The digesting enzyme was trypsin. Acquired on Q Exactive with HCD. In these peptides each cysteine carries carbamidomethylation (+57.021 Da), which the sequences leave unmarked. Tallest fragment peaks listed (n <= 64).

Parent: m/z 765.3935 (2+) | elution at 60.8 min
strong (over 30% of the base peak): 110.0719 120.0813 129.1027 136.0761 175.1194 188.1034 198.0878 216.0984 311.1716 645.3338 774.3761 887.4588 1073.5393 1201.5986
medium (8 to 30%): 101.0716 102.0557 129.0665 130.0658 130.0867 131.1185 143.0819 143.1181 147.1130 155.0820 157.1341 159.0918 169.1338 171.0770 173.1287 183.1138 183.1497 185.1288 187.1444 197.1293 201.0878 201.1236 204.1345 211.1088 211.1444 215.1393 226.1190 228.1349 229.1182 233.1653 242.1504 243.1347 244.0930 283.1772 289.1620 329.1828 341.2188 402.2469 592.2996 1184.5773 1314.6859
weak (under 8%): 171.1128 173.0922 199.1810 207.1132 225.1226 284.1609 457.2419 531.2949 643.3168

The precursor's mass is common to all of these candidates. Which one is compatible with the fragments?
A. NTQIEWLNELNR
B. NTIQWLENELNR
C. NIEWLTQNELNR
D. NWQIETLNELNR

B
Per candidate, the matched b and y ions number 9 for A, 14 for B, 6 for C and 5 for D.

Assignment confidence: 0.99
Fragment matches: 101.0716 is Q immonium | 102.0557 is E immonium | 159.0918 is W immonium | 175.1194 is y1 | 187.1444 is int. TI-CO | 188.1034 is a2 | 197.1293 is int. TI-H2O | 198.0878 is b2-H2O | 215.1393 is int. TI | 216.0984 is b2 | 225.1226 is int. LE-H2O | 228.1349 is int. LN | 242.1504 is int. IQ | 243.1347 is int. LE | 244.0930 is int. EN | 289.1620 is y2 | 311.1716 is b3-H2O | 329.1828 is b3 | 402.2469 is y3 | 457.2419 is b4 | 531.2949 is y4 | 592.2996 is y9-H2O(2+) | 643.3168 is b5 | 645.3338 is y5 | 774.3761 is y6 | 887.4588 is y7 | 1073.5393 is y8 | 1184.5773 is y9-NH3 | 1201.5986 is y9 | 1314.6859 is y10